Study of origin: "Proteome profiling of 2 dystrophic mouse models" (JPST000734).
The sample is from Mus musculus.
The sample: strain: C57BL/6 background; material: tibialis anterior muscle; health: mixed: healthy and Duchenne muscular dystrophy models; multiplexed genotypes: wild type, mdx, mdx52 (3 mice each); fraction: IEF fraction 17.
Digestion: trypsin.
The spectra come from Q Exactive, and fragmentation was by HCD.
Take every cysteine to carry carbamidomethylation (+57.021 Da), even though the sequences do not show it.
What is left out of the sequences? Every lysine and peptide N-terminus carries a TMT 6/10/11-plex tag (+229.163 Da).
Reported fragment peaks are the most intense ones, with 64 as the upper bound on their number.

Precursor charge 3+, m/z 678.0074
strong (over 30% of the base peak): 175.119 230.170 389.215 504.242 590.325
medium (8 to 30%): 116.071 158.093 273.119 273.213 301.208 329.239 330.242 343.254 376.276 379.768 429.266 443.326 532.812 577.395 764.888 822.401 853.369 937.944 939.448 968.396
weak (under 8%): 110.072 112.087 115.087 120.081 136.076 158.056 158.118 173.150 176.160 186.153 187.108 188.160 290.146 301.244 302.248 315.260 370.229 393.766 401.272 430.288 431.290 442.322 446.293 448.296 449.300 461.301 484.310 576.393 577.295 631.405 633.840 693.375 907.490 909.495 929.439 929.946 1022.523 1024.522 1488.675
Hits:
- AQKYDDSFDDVDR - very strong
Modifications: only the fixed ones
Elemental formula: C82[13C]8H136N20[15N]2O31
Monoisotopic mass: 2030.9951 Da
Share of listed intensity explained: 64%
Source protein: Mitogen-activated protein kinase 12 (Mapk12, O08911)
Position in protein: 323-335
Species: Mus musculus
Measured neutral mass: 2031.000 Da
Peaks accounted for: immonium R-NH3 112.087 | immonium F 120.081 | immonium Y 136.076 | y1-NH3 158.093 | y1 175.119 | intact tag 230.170 | y2-NH3 273.119 | a1 273.213 | y2 290.146 | b1 301.208 | y3 389.215 | b3^2 393.766 | a2 401.272 | b2 429.266 | y4 504.242 | b5^2 532.812 | b6^2 590.325 | b7^2 633.840 | b9^2 764.888 | b10^2 822.401 | y7 853.369 | y8 968.396